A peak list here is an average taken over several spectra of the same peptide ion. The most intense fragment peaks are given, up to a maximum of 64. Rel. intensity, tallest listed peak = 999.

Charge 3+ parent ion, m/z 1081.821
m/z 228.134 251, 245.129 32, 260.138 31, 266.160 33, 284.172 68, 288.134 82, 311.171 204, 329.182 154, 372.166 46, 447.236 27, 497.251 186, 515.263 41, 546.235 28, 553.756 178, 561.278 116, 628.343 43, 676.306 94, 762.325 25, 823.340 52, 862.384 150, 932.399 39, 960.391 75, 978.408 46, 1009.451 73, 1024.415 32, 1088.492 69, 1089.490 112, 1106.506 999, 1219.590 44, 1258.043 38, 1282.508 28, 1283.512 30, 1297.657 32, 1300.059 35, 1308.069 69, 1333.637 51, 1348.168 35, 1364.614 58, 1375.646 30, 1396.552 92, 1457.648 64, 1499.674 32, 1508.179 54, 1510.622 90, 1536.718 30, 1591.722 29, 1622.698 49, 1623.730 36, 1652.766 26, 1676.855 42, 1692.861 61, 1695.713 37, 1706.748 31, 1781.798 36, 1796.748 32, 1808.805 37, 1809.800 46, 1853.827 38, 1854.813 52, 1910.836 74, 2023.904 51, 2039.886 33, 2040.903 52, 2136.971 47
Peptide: NLTWITSYSHWFDEEN(deam)IPFWDNYHK (98%)
Calculated mass: 3242.4410 Da | Backbone bonds with an ion: 15 of 24 | Protein: Uncharacterized sulfatase YdeN (ydeN, P77318) | Position in protein: 436-460 | Residues whose order the peaks leave open: N1-L2, S7-W11, D13-N16, H24-K25
Assigned peaks: b2 (228.134), internal-PF (245.129), internal-TW-CO (260.138), y2-H2O (266.160), y2 (284.172), internal-TW (288.134), b3-H2O (311.171), b3 (329.182), y3 (447.236), b4-H2O (497.251), b4 (515.263), internal-PFWD (546.235), y8(2+) (553.756), y4 (561.278), b5 (628.343), y5 (676.306), internal-PFWDNY (823.340), y6 (862.384), y7 (1009.451), y8-H2O (1088.492), y8 (1106.506), y9 (1219.590), y19(2+) (1258.043), b12 (1536.718), y14 (1854.813)

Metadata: Sample from Escherichia coli. Fragmented using HCD.